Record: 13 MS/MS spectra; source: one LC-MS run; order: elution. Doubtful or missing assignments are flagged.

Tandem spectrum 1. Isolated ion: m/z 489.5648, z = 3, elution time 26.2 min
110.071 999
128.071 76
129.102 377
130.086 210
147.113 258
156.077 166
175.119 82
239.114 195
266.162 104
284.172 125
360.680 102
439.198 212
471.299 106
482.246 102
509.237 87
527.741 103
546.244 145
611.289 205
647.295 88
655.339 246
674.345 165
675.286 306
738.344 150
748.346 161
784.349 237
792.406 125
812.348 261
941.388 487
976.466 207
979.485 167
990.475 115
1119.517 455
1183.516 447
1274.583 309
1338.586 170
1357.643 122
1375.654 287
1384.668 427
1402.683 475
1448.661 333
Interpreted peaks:
110.071,imm(H)
129.102,y1-H2O
130.086,y1-NH3
147.113,y1
266.162,y2-H2O
284.172,y2
482.246,b4-CH4SO
509.237,y8-H2O++
527.741,b8++
546.244,b4
611.289,b5-CH4SO
647.295,a5
655.339,y5
675.286,b5
748.346,b6-CH4SO
784.349,a6
792.406,y6
812.348,b6
941.388,b7
990.475,b8-CH4SO
1119.517,b9-CH4SO
1183.516,b9
Best candidate: M[Oxidation]RQNEHELEHK
Estimated confidence: secure
Elemental formula: C59H95N21O21S; Matched intensity: 60%; Measured neutral mass: 1465.673 Da; Stretches of unproven order: M1-N4

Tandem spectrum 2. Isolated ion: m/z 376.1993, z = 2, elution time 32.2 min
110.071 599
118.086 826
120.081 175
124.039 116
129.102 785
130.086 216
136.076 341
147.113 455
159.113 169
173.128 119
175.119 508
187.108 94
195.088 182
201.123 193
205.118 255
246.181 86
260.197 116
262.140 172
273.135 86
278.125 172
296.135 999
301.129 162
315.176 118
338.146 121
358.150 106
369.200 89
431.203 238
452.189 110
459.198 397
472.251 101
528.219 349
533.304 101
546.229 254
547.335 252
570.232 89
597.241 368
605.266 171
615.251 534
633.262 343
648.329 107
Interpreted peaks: none made
Best candidate: no reliable match
Measured neutral mass: 750.384 Da

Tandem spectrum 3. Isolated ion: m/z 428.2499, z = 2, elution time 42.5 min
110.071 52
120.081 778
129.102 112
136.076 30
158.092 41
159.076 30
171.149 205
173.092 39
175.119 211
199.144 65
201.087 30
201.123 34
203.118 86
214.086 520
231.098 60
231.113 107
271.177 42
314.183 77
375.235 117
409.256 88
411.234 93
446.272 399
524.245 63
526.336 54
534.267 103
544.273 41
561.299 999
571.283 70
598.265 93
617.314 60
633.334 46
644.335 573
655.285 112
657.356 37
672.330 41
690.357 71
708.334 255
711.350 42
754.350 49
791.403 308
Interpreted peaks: none made
Best candidate: not identified
Measured neutral mass: 854.485 Da

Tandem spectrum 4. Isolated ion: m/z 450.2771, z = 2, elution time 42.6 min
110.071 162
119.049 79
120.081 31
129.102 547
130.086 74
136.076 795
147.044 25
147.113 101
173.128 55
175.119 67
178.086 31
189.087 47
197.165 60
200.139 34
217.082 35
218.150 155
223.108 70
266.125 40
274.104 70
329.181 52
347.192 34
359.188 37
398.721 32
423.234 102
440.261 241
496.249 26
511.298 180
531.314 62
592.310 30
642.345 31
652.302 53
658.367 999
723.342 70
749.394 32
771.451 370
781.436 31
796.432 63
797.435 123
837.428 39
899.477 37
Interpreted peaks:
120.081,imm(F)
175.119,y1
423.234,y4-NH3
440.261,y4
511.298,y5
658.367,y6
771.451,y7
Best candidate: KIFAPPAR
Estimated confidence: secure
Elemental formula: C43H70N12O9; Matched intensity: 39%; Measured neutral mass: 898.540 Da; Stretches of unproven order: P5-A7

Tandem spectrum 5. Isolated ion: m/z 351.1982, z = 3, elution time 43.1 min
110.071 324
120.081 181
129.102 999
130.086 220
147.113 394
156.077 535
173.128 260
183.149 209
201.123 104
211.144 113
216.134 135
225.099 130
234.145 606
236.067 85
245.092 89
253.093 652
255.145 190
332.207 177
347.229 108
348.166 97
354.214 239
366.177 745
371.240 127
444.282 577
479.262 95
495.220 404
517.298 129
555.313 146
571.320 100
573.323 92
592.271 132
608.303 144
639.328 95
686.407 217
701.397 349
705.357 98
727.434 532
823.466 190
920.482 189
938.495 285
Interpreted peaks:
110.071,imm(H)
129.102,y1-H2O
130.086,y1-NH3
147.113,y1
183.149,int PI-CO
201.123,a2
211.144,int PI
216.134,y2-H2O
225.099,int DH-CO
234.145,y2
253.093,int DH
347.229,y3
348.166,b3-H2O
366.177,b3
444.282,y4
479.262,b4
495.220,int DHIE
555.313,y5-H2O
573.323,y5
608.303,b5
686.407,y6
705.357,b6
823.466,y7
920.482,y8-H2O
938.495,y8
Best candidate: IDHIEPISK
Estimated confidence: secure
Elemental formula: C47H78N12O15; Matched intensity: 69%; Measured neutral mass: 1050.573 Da; Stretches of unproven order: none

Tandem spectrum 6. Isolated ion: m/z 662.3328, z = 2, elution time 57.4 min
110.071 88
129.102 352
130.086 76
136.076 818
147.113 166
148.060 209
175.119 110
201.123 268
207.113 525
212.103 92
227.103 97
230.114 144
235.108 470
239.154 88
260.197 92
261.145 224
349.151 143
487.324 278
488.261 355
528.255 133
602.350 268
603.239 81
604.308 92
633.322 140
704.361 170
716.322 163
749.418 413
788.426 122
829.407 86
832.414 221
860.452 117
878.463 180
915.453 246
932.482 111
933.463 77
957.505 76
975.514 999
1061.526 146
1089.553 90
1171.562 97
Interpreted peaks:
129.102,y1-H2O
130.086,y1-NH3
136.076,imm(Y)
147.113,y1
207.113,a2
212.103,int NP
227.103,int PE
235.108,b2
260.197,y2
349.151,b3
487.324,y4
488.261,y8++
602.350,y5
603.239,int PEFN[Deamidated]N
716.322,int PEFN[Deamidated]NL
749.418,y6
860.452,y7-H2O
878.463,y7
957.505,y8-H2O
975.514,y8
1089.553,y9
Best candidate: YANPEFN[Deamidated]NLIK
Estimated confidence: probable
Elemental formula: C61H90N14O19; Matched intensity: 68%; Measured neutral mass: 1322.651 Da; Stretches of unproven order: Y1-A2, N8-L9

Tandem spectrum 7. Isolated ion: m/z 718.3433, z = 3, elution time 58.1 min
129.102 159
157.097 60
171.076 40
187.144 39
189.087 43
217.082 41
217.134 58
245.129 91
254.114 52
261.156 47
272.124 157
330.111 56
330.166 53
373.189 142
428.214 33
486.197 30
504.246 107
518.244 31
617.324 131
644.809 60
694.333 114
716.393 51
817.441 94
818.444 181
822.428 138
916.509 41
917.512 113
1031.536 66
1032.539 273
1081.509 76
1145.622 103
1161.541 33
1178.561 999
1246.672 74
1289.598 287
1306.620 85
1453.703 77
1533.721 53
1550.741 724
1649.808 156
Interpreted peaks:
129.102,a2
157.097,b2
189.087,int DT-CO
217.082,int DT
217.134,int PF-CO
245.129,int PF
254.114,b3-H2O
272.124,b3
373.189,int PFQ
486.197,b5-H2O
644.809,y11-H2O++
694.333,y5
822.428,y6
1081.509,y9
1161.541,y10-NH3
1178.561,y10
1289.598,y11-NH3
1306.620,y11
1533.721,y13-NH3
1550.741,y13
1649.808,y14
Best candidate: GVDTMVPFQPSGDKPVYC[Carbamidomethyl]R
Estimated confidence: secure
Elemental formula: C94H145N25O29S2; Matched intensity: 69%; Measured neutral mass: 2152.008 Da; Stretches of unproven order: G1-V2, T4-M5, P7-F8, S11-D13, P15-R19

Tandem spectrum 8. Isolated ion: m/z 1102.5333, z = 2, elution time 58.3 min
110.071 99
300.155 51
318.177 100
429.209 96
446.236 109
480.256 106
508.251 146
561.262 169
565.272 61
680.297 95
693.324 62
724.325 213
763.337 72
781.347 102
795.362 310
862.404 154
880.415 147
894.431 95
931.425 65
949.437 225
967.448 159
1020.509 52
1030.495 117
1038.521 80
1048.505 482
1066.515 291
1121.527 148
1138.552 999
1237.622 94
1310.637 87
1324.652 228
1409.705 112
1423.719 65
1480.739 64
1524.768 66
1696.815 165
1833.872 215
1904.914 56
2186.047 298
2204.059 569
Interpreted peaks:
110.071,imm(H)
300.155,b3
318.177,y3
429.209,y4-NH3
446.236,y4
480.256,a5
508.251,b5
561.262,y5
565.272,b6
680.297,b7
693.324,int PFVAYD
724.325,y6
763.337,b8-H2O
781.347,b8
795.362,y7
862.404,b9-H2O
880.415,b9
894.431,y8
949.437,b10-H2O
967.448,b10
1038.521,a11
1048.505,b11-H2O
1066.515,b11
1121.527,y10-NH3
1138.552,y10
1237.622,y11
1310.637,b13
1324.652,y12
1409.705,b14
1423.719,y13
1480.739,b15
1524.768,y14
1696.815,y16
1833.872,y17
1904.914,y18
2204.059,precursor
Best candidate: EAVAHGDTVSVPFVAYDQNGK
Estimated confidence: secure
Elemental formula: C97H146N26O33; Matched intensity: 92%; Measured neutral mass: 2203.052 Da; Stretches of unproven order: E1-V3, P12-F13, N19-K21

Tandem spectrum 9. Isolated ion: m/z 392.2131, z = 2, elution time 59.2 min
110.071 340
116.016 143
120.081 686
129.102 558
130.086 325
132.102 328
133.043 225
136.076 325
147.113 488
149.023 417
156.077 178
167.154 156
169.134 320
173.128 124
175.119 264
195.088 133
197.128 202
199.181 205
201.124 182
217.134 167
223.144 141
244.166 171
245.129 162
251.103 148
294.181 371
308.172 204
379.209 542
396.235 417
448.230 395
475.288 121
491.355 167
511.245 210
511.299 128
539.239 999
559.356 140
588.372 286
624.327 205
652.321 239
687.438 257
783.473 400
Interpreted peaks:
110.071,imm(H)
132.102,y1
133.043,imm(C(cam))
195.088,b2
308.172,b3
379.209,b4
511.245,a5
539.239,b5
624.327,a6
652.321,b6
Best candidate: HGLAC[Carbamidomethyl]LL
Estimated confidence: probable
Elemental formula: C34H58N10O9S; Matched intensity: 30%; Measured neutral mass: 782.412 Da; Stretches of unproven order: H1-G2

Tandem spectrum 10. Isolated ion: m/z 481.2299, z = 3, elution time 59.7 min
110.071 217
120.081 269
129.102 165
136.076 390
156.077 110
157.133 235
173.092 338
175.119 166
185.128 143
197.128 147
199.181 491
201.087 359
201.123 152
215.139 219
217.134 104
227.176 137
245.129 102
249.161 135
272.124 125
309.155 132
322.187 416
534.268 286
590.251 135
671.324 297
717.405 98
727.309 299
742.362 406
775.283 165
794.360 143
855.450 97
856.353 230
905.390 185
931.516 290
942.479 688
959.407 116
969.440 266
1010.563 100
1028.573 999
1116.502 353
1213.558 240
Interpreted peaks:
110.071,imm(H)
136.076,imm(Y)
156.077,y1
215.139,a2
794.360,y6
905.390,y7-H2O
Best candidate: EILYEDWSHIH
Estimated confidence: uncertain
Measured neutral mass: 1440.668 Da

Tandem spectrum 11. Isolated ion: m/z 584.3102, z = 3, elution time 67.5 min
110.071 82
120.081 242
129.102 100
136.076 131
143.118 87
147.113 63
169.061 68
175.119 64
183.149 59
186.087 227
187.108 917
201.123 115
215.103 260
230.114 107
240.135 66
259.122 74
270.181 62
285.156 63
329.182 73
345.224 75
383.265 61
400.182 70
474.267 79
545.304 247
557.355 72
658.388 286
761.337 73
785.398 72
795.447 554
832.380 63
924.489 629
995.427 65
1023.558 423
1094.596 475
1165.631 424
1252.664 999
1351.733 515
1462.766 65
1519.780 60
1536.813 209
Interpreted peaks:
110.071,imm(H)
175.119,y1
186.087,int GQ
187.108,a2
215.103,b2
230.114,int SAA
285.156,int VGQ
329.182,int VSAA
345.224,y3
400.182,b4
474.267,y4
545.304,y5
658.388,y6
795.447,y7
924.489,y8
1023.558,y9
1094.596,y10
1165.631,y11
1252.664,y12
1351.733,y13
1462.766,y14-NH3
1519.780,b15
1536.813,y15
Best candidate: DVGQVSAAVEHLAEIGR
Estimated confidence: secure
Elemental formula: C74H123N23O26; Matched intensity: 82%; Measured neutral mass: 1749.909 Da; Stretches of unproven order: D1-V2, G3-Q4

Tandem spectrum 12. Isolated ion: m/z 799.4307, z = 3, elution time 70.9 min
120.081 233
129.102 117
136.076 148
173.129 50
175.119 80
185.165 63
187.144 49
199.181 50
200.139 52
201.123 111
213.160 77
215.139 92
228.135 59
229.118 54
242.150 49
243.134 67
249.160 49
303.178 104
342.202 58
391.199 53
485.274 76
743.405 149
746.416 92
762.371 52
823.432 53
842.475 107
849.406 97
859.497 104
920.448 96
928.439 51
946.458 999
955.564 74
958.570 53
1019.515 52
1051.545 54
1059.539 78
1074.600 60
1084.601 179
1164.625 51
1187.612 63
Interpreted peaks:
173.129,int SL-CO
175.119,y1
185.165,int LV-CO
200.139,int NL-CO
201.123,int SL
213.160,int LV
215.139,a2
228.135,int NL
242.150,int LQ
243.134,b2
303.178,y2
342.202,b3
762.371,y7
849.406,y8
946.458,y9
1059.539,y10
1187.612,y11
Best candidate: ELVSLLQAQNLQIPSGSLSDQR
Estimated confidence: uncertain
Also possible: ELVSLIQAQNLQIPSGSLSDQR (uncertain)
Measured neutral mass: 2395.270 Da

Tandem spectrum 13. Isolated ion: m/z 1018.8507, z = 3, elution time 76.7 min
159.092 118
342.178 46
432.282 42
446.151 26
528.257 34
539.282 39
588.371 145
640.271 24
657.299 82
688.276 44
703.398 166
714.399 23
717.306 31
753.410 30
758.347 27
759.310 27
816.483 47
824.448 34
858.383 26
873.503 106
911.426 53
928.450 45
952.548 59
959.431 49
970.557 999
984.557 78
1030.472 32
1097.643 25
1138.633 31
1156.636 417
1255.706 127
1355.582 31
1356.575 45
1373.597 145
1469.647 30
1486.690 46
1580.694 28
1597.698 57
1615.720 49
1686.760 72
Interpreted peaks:
159.092,imm(W)
342.178,b3
432.282,y4
446.151,int TNDD
528.257,b4
539.282,int PGLN[Deamidated]GV
588.371,y6
640.271,b5-NH3
657.299,b5
703.398,y7
758.347,b6
816.483,y8
873.503,y9
911.426,b8-NH3
928.450,b8
952.548,y10-H2O
970.557,y10
1138.633,y11-H2O
1156.636,y11
1255.706,y12
1355.582,b12-H2O
1356.575,b12-NH3
1373.597,b12
1469.647,b13-NH3
1486.690,b13
1615.720,b14
1686.760,b15
Best candidate: INNWETGLTNDDLEAIVWPGLN[Deamidated]GVTLAK
Estimated confidence: secure
Elemental formula: C137H212N34O45; Matched intensity: 86%; Measured neutral mass: 3053.530 Da; Stretches of unproven order: I1-N3, G7-L8, T9-D12, G23-V24, T25-K28

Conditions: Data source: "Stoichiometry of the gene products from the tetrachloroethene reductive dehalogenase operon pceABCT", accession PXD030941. Protein digestion was performed with trypsin. The measurements were made on Orbitrap Exploris 480.